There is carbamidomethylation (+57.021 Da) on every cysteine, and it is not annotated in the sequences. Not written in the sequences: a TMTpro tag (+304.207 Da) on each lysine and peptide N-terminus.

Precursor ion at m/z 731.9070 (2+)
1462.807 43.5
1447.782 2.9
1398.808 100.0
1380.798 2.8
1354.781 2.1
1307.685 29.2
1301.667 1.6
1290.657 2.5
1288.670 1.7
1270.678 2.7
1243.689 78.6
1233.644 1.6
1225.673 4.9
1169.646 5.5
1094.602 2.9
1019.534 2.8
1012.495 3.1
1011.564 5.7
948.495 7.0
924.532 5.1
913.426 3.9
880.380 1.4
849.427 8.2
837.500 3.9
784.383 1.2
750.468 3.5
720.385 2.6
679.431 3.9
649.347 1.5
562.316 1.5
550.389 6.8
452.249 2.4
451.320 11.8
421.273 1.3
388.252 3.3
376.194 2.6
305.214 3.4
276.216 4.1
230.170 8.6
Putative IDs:
* M(ox)SSSAEVK, probability 0.90
Formula: C49[13C]14H109N11[15N]4O21S
Monoisotopic mass: 1461.7994 Da
Precursor error: +0.0 ppm
Bond coverage: 7 of 7
Protein's organism: Python bivittatus
Precursor neutral mass: 1461.799 Da
Residues the ladder does not order: none
Peaks accounted for: 305.214 is cleaved tag, 451.320 is y1, 452.249 is b1, 550.389 is y2, 562.316 is b3-CH4SO, 649.347 is b4-CH4SO, 679.431 is y3, 720.385 is b5-CH4SO, 750.468 is y4, 784.383 is b5, 837.500 is y5, 849.427 is b6-CH4SO, 913.426 is b6, 924.532 is y6, 948.495 is b7-CH4SO, 1011.564 is y7, 1012.495 is b7, 1462.807 is p

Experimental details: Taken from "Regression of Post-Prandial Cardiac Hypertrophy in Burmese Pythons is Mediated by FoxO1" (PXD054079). Taxonomy: Python bivittatus. Sample conditions: material: heart ventricle tissue; mixed: pooled feeding timepoints (TMT multiplex). The enzyme used for digestion was trypsin. The instrument used was Q Exactive HF-X. Fragment m/z values are singly charged equivalents where a charge could be assigned, and as recorded otherwise.